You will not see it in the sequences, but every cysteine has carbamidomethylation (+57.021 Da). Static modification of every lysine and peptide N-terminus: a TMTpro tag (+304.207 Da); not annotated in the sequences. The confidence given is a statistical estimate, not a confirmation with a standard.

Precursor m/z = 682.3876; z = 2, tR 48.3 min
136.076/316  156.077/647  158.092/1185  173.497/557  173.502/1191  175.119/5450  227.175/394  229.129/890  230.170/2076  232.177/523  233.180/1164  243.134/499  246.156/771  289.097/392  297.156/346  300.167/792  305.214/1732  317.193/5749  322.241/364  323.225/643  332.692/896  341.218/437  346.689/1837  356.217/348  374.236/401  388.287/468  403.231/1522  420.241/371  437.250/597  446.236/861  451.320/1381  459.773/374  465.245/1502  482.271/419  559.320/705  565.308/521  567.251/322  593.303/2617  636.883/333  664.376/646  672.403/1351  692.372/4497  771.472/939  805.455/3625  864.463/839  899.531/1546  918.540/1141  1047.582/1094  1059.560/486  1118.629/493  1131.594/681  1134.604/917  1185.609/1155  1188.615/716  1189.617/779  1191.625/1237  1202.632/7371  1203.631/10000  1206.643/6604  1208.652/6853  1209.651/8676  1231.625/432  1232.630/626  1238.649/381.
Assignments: 175.119 -> y1; 246.156 -> y2; 317.193 -> y3; 446.236 -> y4; 559.320 -> y5; 672.403 -> y6; 771.472 -> y7; 899.531 -> y8; 465.245 -> b1; 593.303 -> b2; 692.372 -> b3; 805.455 -> b4; 918.540 -> b5; 1047.582 -> b6; 1118.629 -> b7; 158.092 -> y1-17; 229.129 -> y2-17; 300.167 -> y3-17; 437.250 -> a1; 565.308 -> a2; 664.376 -> a3; 341.218 -> int. QVL; 356.217 -> int. LLE; 305.214 -> tag ion
Best match: CQVLLEAAR - confident
Chemical formula: C52[13C]7H103N15[15N]2O17S
Monoisotopic mass: 1362.7614 Da
Precursor mass error: -0.6 ppm
From protein: 4-trimethylaminobutyraldehyde dehydrogenase (Aldh9a1, Q9JLJ3)
Protein positions: 74-82
Taxon: Rattus norvegicus
Measured neutral mass: 1362.761 Da
Residues the ladder does not order: none

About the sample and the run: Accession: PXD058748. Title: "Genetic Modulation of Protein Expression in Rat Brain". The sample derives from Rattus norvegicus. Cleavage enzyme: trypsin. Precursors were fragmented using HCD; instrument: Orbitrap Fusion.